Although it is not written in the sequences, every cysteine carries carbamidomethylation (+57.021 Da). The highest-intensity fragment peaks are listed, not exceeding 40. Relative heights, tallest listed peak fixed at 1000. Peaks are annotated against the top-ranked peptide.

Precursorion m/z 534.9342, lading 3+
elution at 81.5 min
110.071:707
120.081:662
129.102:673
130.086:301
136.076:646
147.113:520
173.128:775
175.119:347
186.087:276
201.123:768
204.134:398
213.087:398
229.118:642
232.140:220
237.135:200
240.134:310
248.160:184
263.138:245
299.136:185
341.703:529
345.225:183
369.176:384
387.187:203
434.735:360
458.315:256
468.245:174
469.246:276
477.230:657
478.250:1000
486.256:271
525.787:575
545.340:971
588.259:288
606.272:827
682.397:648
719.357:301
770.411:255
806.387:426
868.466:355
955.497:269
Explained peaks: 147.113 (y1 +K), 204.134 (y2 +G), 477.230 (y5 +GSE), 606.272 (y6 +E), 719.357 (y7 +I), 806.387 (y8 +S), 229.118 (b2 +VE), 486.256 (b5 +VSA), 129.102 (y1-H2O), 130.086 (y1-NH3), 588.259 (y6-H2O), 468.245 (b5-H2O), 201.123 (a2), 387.187 (internal-EVSA)
Sequence: VEVSAPDVSIEGSEGK
Confidence: 0.99
Formula: C67H111N17O28
Calculated mass: 1601.7784 Da
Error: +1.4 ppm
Explained intensity: 37%
Cleavages seen: 8 of 15
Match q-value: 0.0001
Protein match: AHNAK nucleoprotein (Ahnak, E9Q616)
Location: 784-799
Organism: Mus musculus
Residues whose order the peaks leave open: V1-E2, V3-A5, P6-V8, G12-E14

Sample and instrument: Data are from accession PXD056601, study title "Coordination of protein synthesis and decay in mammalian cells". Sample origin: Mus musculus. The peptides come from proteins digested with trypsin. Recorded with HCD fragmentation (instrument: Orbitrap Exploris 480).